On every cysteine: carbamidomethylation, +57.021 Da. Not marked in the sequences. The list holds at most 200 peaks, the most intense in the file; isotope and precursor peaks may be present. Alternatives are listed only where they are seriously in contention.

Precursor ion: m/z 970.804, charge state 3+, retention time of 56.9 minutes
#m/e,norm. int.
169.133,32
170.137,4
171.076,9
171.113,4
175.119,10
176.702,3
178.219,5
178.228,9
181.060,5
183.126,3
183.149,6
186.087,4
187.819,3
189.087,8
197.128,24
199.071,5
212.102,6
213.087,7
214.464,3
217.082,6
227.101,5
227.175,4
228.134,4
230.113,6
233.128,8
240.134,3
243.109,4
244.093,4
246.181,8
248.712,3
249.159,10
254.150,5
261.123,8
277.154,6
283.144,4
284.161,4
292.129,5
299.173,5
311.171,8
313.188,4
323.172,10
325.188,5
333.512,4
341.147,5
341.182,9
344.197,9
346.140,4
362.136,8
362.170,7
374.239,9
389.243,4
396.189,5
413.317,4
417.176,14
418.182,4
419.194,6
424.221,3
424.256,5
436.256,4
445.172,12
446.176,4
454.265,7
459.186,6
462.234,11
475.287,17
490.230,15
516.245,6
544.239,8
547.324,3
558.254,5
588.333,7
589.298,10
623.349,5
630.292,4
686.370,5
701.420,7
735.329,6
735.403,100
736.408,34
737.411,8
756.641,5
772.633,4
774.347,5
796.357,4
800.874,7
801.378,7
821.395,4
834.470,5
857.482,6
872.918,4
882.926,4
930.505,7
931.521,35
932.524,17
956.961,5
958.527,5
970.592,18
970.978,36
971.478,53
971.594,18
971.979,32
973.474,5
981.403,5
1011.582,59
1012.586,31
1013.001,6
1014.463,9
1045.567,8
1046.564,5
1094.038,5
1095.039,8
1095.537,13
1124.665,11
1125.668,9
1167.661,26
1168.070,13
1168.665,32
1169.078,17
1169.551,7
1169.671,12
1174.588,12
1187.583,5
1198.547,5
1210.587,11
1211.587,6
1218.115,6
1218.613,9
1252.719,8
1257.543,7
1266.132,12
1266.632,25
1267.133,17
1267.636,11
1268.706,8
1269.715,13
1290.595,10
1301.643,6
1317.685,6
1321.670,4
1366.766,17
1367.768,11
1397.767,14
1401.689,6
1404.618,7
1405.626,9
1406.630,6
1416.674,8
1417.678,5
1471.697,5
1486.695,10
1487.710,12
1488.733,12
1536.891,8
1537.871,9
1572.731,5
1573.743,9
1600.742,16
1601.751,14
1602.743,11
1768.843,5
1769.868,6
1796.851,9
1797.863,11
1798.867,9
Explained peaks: 246.181 -> y2 | 374.239 -> y4 | 475.287 -> y5 | 735.403 -> y7 | 834.470 -> y8 | 931.521 -> y9 | 1045.567 -> y10 | 1321.670 -> y12 | 882.926 -> y16^2+ | 1013.001 -> y18^2+ | 1168.070 -> y20^2+ | 1266.132 -> y22^2+ | 217.082 -> b2 | 199.071 -> b2-H2O | 362.136 -> b3-H2O | 459.186 -> b4-H2O | 558.254 -> b5-H2O | 189.087 -> a2 | 212.102 -> TGA-H2O internal | 228.134 -> GAV internal | 230.113 -> TGA internal | 311.171 -> NPV internal | 341.147 -> ENP internal | 344.197 -> PVF internal | 362.170 -> PYT internal | 419.194 -> PYTG internal | 424.221 -> FYL internal | 490.230 -> PYTGA internal | 589.298 -> PYTGAV internal | 736.408 -> y7 M+1 | 737.411 -> y7 M+2 | 932.524 -> y9 M+1 | 1046.564 -> y10 M+1 | 1266.632 -> y22^2+ M+1 | 1267.133 -> y22^2+ M+2 | 1267.636 -> y22^2+ M+3
Interpretation: ESYPVFYLFRDGDFENPVPYTGAVK (prob. 99%)
Elemental formula: C138H192N30O40
Calculated monoisotopic mass: 2909.3912 Da
Share of listed intensity explained: 28%
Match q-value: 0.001
Protein match: Endoplasmic reticulum resident protein 29 (ERP29, P30040)
Organism: Homo sapiens
Observed mass: 2909.390 Da
Order not shown by the fragments: E1-S2, P4-V5, F6-Y7, L8-F9, R10-D13, F14-E15, P19-Y20, G22-A23, V24-K25

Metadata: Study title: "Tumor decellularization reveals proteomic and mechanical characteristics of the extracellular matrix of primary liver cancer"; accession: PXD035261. Source species: Homo sapiens. The protein sample was treated with trypsin for digestion. The measurements used Orbitrap Fusion Lumos as the mass spectrometer and HCD for fragmentation.